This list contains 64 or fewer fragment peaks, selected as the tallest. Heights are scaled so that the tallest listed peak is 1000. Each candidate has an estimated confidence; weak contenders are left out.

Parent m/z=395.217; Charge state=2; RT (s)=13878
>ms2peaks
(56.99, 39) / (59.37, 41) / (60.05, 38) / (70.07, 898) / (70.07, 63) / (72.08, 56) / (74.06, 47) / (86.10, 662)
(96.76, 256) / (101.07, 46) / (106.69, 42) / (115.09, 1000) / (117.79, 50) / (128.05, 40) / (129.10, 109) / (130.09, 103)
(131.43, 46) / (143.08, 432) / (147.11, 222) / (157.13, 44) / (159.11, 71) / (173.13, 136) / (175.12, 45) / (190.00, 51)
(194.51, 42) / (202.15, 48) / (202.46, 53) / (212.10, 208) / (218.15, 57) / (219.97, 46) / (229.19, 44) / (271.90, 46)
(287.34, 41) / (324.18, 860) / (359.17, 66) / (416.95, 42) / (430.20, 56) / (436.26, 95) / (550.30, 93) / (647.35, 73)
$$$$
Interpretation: AAPNFAAK (95%)
Formula: C36H56N10O10
Calculated monoisotopic mass: 788.4181 Da
From protein: thioredoxin-dependent peroxiredoxin (TRIADDRAFT_27372, B3S1P8)
Position in protein: 9-16
Precursor neutral mass: 788.419 Da
Order taken from the database: F5-A6
Matched peaks:
imm. P 70.07
a2 115.09
y1-H2O 129.10
y1-NH3 130.09
b2 143.08
y1 147.11
internal PN 212.10
y2 218.15
y6 2+ 324.18
internal PNF 359.17
y4 436.26
y5 550.30
y6 647.35

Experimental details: Sample from Trichoplax sp. H2. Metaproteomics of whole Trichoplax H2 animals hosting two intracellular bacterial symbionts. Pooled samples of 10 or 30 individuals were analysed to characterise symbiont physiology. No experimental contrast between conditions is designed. Recorded for this sample: material: whole animals. Digestion of the proteins employed trypsin. Peptides were fragmented with HCD and the spectra were recorded on Q Exactive.